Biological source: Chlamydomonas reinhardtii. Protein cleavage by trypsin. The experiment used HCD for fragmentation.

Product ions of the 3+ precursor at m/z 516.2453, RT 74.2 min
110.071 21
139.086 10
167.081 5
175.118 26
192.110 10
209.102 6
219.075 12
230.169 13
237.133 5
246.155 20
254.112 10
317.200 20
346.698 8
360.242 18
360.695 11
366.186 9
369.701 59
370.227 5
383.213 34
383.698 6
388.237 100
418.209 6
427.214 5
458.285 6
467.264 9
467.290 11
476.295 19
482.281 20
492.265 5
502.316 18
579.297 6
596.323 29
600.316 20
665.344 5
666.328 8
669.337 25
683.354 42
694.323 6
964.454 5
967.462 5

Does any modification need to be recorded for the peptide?
Yes. Present: a TMT 6/10/11-plex tag on the N-terminus and phosphorylation on S5.

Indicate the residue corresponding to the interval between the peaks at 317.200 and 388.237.
The gap is 71.037, which matches alanine (A), residue mass 71.037.

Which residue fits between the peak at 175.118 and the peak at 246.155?
The separation is 71.037, consistent with alanine (A) at residue mass 71.037.

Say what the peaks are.
175.118 is y1+; 246.155 is y2+; 383.213 is y3+; 192.110 is y3++; 482.281 is y4+; 596.323 is y5+; 683.354 is y6+; 317.200 is b1+; 388.237 is b2+; 600.316 is b4+; 366.186 is y3-NH3+; 579.297 is y5-NH3+; 665.344 is y6-H2O+; 666.328 is y6-NH3+; 964.454 is y9-H3PO4+; 370.227 is b2-H2O+; 669.337 is b5-H3PO4+; 967.462 is b8-H3PO4+; 360.242 is a2+; 209.102 is internal HA; 237.133 is internal VH; 110.071 is H immonium; 230.169 is whole tag

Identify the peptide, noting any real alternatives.
(tmt)-SAPDS(ph)PSNVHAR [0.98]

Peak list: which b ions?
b1, b2 and b4.